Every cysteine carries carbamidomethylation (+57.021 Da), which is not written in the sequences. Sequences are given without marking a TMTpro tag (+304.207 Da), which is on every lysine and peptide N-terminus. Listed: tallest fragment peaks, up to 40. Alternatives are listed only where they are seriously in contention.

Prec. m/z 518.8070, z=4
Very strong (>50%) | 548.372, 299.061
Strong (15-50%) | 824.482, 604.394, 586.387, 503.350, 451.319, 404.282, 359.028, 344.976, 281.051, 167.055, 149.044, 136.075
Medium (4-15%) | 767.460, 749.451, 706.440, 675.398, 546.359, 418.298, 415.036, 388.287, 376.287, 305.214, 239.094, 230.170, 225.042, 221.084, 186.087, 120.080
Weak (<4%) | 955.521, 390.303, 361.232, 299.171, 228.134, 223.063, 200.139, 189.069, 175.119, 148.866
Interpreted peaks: 136.08 immonium Y; 186.09 int. AN; 189.07 int. GM; 200.14 int. NL-CO; 228.13 int. NL; 299.17 int. ANL; 305.21 tag ion; 376.29 a1; 404.28 b1; 451.32 y1; 503.35 b2; 548.37 y2; 586.39 b3-H2O; 604.39 b3; 706.44 y4; 749.45 b4-H2O; 767.46 b4; 824.48 b5; 955.52 b6
Rank 1: VVTYGMANLLTGPK, 0.99
PTMs: only the fixed ones | Elemental formula: C82[13C]14H160N18[15N]4O25S | Mass error: -0.4 ppm | Intensity explained: 55% | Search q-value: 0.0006 | Protein: Synaptic vesicle membrane protein VAT-1 homolog (Vat1, Q62465) | Protein's organism: Mus musculus

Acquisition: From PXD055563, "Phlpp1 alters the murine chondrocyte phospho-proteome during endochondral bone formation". The sample analysed here came from Mus musculus. Sample details: material: chondrocytes; extract: total protein (unenriched); fraction: 01. The proteins underwent trypsin digestion. MS used: Orbitrap Fusion Lumos.